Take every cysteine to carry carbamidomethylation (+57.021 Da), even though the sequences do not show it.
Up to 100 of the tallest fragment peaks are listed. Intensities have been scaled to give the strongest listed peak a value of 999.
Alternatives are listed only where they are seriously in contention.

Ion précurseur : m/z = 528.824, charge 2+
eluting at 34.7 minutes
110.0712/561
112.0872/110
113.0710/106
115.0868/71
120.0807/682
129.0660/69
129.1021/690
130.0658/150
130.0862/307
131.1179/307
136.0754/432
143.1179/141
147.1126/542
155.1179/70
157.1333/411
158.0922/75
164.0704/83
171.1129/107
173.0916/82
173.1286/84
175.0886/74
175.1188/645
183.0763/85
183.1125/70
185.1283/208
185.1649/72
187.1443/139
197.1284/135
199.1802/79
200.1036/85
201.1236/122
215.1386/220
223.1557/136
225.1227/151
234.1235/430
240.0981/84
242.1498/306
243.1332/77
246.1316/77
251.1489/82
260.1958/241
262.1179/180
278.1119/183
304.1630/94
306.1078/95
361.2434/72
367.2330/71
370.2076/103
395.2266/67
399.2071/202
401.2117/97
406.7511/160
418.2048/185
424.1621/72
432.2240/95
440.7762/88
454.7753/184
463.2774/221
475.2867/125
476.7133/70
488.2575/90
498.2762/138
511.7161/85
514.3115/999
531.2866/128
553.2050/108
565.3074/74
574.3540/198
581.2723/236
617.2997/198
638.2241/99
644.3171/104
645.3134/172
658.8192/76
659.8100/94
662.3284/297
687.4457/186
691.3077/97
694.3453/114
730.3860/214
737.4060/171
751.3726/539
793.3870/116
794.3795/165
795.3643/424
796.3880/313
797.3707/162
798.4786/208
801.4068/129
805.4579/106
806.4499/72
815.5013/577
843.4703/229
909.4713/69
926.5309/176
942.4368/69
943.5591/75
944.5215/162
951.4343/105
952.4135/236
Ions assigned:
129.1021 → y1-H2O
815.5013 → y7
147.1126 → y1
130.0862 → y1-NH3
242.1498 → b2
260.1958 → y2
463.2774 → y8-H2O++
798.4786 → y7-NH3
574.3540 → y5
687.4457 → y6
926.5309 → y8-NH3
225.1227 → b2-NH3
475.2867 → y4
370.2076 → b3
943.5591 → y8
361.2434 → y3
Candidates, best first:
* IQQLVNTLK (99%)
Bonds covered: 8 of 8 | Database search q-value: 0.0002 | Precursor neutral mass: 1055.633 Da | Stretches of unproven order: none

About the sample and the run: Species in the dataset: Homo sapiens and Mus musculus. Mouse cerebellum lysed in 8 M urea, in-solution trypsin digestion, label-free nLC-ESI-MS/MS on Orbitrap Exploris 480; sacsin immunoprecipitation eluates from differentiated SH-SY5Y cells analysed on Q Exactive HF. Sample details: strain: C57BL/6; material: cerebellum; genotype: Sacs knockout; extract: whole tissue lysate (8 M urea); method: Orbitrap Exploris 480. Proteins were subjected to digestion with trypsin. The spectra were recorded with HCD fragmentation.